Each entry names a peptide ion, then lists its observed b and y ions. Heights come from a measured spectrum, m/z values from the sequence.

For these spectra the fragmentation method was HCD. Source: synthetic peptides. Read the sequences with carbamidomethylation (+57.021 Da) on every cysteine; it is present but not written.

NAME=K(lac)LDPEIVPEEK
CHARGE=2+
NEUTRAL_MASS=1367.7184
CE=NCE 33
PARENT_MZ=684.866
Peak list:
147.1128[3] [y1]
276.1554[13] [y2]
314.2074[17] [b2]
405.1980[3] [y3]
429.2344[40] [b3]
470.7529[3] [y8++]
502.2508[100] [y4]
526.2871[2] [b4]
528.2664[1] [y9++]
601.3192[16] [y5]
655.3297[4] [b5]
714.4033[6] [y6]
768.4138[5] [b6]
843.4458[3] [y7]
867.4822[4] [b7]
940.4986[45] [y8]
1055.5255[23] [y9]
1168.6096[5] [y10]

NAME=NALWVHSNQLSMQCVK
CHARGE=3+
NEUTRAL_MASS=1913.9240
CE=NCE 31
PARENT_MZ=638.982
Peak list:
147.1128[52] [y1]
186.0873[94] [b2]
246.1812[14] [y2]
299.1714[43] [b3]
333.1591[10] [y5++]
361.1927[5] [b6++]
376.6751[3] [y6++]
406.2119[23] [y3]
433.2172[7] [y7++]
525.7594[3] [b9++]
534.2704[24] [y4]
554.2679[2] [y9++]
665.3109[21] [y5]
666.3134[77] [y11++]
691.3377[2] [b12++]
715.8476[19] [y12++]
721.3780[2] [b6]
752.3430[100] [y6]
808.4100[5] [b7]
808.8872[35] [y13++]
865.4270[59] [y7]
865.4293[59] [y14++]
900.9478[7] [y15++]
922.4530[4] [b8]
1050.5116[12] [b9]
1107.5286[4] [y9]
1194.5605[17] [y10]
1250.6277[1] [b11]
1331.6195[19] [y11]
1430.6879[1] [y12]

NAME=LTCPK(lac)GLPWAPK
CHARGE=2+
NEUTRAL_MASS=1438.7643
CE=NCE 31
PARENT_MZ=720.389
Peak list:
147.1128[70] [y1]
215.1390[36] [b2]
244.1656[100] [y2]
315.2027[24] [y3]
421.7257[1] [b7++]
501.2820[4] [y4]
533.3082[96] [y9++]
598.3348[81] [y5]
711.4188[12] [y6]
729.3600[36] [b6]
768.4403[43] [y7]
968.5564[16] [y8]
1065.6091[84] [y9]
1225.6398[5] [y10]

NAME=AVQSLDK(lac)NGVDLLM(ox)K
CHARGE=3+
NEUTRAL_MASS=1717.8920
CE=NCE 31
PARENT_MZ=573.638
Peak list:
147.1128[100] [y1]
171.1128[34] [b2]
294.1482[42] [y2]
299.1714[28] [b3]
367.7095[7] [y6++]
396.2202[10] [y7++]
407.2323[39] [y3]
499.2875[3] [b5]
520.3163[18] [y4]
542.7853[5] [b10++]
553.2997[28] [y9++]
610.8132[3] [y10++]
614.3144[22] [b6]
635.3433[82] [y5]
713.3828[7] [b13++]
734.4117[11] [y6]
786.9005[4] [b14++]
791.4332[40] [y7]
824.4348[3] [y14++]
905.4761[31] [y8]
985.4949[7] [b9]
1105.5922[1] [y9]
1333.7031[11] [y11]

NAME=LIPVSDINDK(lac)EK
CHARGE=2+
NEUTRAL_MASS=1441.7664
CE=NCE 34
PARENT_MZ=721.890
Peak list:
147.1128[9] [y1]
227.1754[6] [b2]
276.1554[3] [y2]
476.2715[8] [y3]
591.2985[7] [y4]
608.8064[26] [y10++]
705.3414[11] [y5]
818.4254[14] [y6]
933.4524[11] [y7]
1020.4844[100] [y8]
1119.5529[25] [y9]
1216.6056[31] [y10]

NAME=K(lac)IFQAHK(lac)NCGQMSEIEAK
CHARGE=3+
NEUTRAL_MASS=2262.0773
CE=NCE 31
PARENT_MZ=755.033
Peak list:
147.1128[50] [y1]
218.1499[100] [y2]
295.1708[1] [b4++]
314.2074[91] [b2]
347.1925[49] [y3]
399.2189[4] [b6++]
460.2766[45] [y4]
461.2758[34] [b3]
499.2769[12] [b7++]
556.2984[16] [b8++]
589.3192[31] [y5]
633.7763[7] [y11++]
664.8244[11] [b10++]
676.3512[54] [y6]
797.4304[9] [b6]
807.3917[40] [y7]
935.4503[8] [y8]
958.9533[4] [b15++]
992.4717[14] [y9]
997.5466[4] [b7]
1111.5895[1] [b8]

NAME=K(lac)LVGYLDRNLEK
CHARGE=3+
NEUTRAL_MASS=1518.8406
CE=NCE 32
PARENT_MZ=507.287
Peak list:
147.1128[77] [y1]
314.2074[24] [b2]
387.7089[1] [y6++]
389.2395[3] [y3]
413.2758[12] [b3]
444.2509[2] [y7++]
470.2973[1] [b4]
503.2824[1] [y4]
525.7825[8] [y8++]
554.2933[52] [y9++]
566.3115[6] [b9++]
603.8275[100] [y10++]
622.8535[1] [b10++]
659.3835[7] [y5]
660.3695[34] [y11++]
687.3748[3] [b11++]
774.4105[7] [y6]
887.4945[8] [y7]
1050.5579[2] [y8]
1107.5793[8] [y9]
1244.6997[2] [b10]

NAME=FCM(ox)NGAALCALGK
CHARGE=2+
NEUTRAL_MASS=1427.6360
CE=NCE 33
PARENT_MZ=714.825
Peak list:
147.1128[44] [y1]
204.1343[100] [y2]
317.2183[49] [y3]
388.2554[49] [y4]
626.2061[7] [b5]
860.4658[40] [y9]